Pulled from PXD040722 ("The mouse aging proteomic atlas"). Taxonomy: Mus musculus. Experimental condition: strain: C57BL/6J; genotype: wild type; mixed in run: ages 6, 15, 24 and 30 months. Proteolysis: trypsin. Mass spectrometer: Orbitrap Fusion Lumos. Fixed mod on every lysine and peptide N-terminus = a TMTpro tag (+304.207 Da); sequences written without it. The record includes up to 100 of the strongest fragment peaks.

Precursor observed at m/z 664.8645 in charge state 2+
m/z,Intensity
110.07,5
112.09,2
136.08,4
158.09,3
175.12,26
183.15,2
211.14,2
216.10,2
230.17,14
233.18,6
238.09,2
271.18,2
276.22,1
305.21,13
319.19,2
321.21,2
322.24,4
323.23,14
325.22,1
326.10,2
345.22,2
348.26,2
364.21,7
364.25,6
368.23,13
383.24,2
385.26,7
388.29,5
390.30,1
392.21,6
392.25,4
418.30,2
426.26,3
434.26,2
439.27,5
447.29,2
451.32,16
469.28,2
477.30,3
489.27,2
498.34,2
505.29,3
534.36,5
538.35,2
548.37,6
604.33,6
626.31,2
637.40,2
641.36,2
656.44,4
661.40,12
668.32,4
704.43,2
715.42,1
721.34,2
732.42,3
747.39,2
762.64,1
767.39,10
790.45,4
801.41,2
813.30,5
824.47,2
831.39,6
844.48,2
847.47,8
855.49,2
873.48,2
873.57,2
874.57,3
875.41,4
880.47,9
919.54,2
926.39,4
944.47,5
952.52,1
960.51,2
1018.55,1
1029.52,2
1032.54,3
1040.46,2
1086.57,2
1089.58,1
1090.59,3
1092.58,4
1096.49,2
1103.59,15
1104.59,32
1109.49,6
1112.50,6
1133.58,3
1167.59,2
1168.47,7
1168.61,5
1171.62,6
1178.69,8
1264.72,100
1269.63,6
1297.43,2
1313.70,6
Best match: SM[Oxidation]EYLPLR, 99%
Calculated mass: 1327.7131 Da | Error: +1.0 ppm | Bond coverage: 6 of 7 | From protein: Dephospho-CoA kinase domain-containing protein (Dcakd, Q8BHC4) | Position in protein: 199-206 | Neutral mass: 1327.714 Da
Ion assignments: 112.09 imm. R-17; 136.08 imm. Y; 158.09 y1-17; 175.12 y1; 271.18 y2-17; 305.21 intact tag; 364.25 a1; 368.23 y3-17; 385.26 y3; 392.25 b1; 498.34 y4; 604.33 b3-64; 661.40 y5; 668.32 b3; 767.39 b4-64; 790.45 y6; 831.39 b4; 873.48 y7-64; 880.47 b5-64; 944.47 b5